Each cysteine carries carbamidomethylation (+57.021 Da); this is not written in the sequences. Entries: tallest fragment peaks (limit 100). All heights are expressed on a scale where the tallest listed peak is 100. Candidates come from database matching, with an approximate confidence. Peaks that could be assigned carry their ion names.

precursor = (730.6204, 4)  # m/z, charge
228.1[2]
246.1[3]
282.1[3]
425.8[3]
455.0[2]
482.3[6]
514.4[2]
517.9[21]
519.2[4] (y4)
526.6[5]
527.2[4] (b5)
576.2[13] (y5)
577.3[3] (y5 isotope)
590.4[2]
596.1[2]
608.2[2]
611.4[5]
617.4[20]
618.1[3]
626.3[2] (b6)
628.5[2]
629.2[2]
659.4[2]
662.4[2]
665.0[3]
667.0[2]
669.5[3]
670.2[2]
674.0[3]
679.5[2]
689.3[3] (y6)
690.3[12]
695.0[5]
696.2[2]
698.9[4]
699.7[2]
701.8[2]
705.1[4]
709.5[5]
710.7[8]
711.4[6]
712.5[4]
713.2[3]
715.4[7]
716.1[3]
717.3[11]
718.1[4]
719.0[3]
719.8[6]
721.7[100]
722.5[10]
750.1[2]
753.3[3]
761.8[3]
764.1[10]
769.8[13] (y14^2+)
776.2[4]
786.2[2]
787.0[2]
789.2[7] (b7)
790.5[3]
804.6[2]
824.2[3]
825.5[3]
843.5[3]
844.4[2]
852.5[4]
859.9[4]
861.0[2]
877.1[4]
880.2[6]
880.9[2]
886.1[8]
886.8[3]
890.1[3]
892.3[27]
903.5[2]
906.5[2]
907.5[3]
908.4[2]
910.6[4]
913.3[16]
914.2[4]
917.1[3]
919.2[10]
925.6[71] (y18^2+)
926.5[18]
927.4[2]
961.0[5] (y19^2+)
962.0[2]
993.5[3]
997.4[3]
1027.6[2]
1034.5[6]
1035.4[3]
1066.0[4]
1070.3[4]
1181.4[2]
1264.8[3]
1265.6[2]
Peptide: [Carbamyl]-TTPPSVYPLAPGSAAQTNSM[Oxidation]VTLGCLVK (0.85)
PTMs: carbamylation on the N-terminus and oxidation on M20
Molecular formula: C126H207N33O42S2
Calculated monoisotopic mass: 2918.4518 Da
Error: +0.2 ppm
Explained intensity: 20%
Bond coverage: 9 of 27
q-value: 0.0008

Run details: The protease used was trypsin. Which instrument and fragmentation? Orbitrap Fusion and CID. Fragment masses are of low resolution, good to about 0.5 m/z.